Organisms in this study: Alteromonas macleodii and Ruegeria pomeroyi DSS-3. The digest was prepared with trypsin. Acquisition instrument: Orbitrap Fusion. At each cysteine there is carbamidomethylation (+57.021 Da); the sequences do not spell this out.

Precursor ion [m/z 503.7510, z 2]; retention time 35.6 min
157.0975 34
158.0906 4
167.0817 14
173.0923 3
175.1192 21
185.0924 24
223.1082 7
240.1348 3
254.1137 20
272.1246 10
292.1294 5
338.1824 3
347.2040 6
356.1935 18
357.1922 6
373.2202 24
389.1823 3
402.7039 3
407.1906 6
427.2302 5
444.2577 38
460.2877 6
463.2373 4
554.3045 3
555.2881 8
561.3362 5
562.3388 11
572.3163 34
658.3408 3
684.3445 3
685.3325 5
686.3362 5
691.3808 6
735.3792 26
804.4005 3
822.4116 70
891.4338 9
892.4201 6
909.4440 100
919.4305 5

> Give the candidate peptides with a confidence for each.
PSSYQAPTR (99%)

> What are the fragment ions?
909.4440 = y8, 822.4116 = y7, 444.2577 = y4, 157.0975 = a2, 572.3163 = y5, 735.3792 = y6, 185.0924 = b2, 373.2202 = y3, 175.1192 = y1, 254.1137 = b3-H2O, 356.1935 = y3-NH3, 167.0817 = b2-H2O, 272.1246 = b3, 891.4338 = y8-H2O, 555.2881 = y5-NH3, 892.4201 = y8-NH3, 427.2302 = y4-NH3, 292.1294 = internal YQ, 158.0906 = y1-NH3, 402.7039 = y7-H2O++, 804.4005 = y7-H2O, 554.3045 = y5-H2O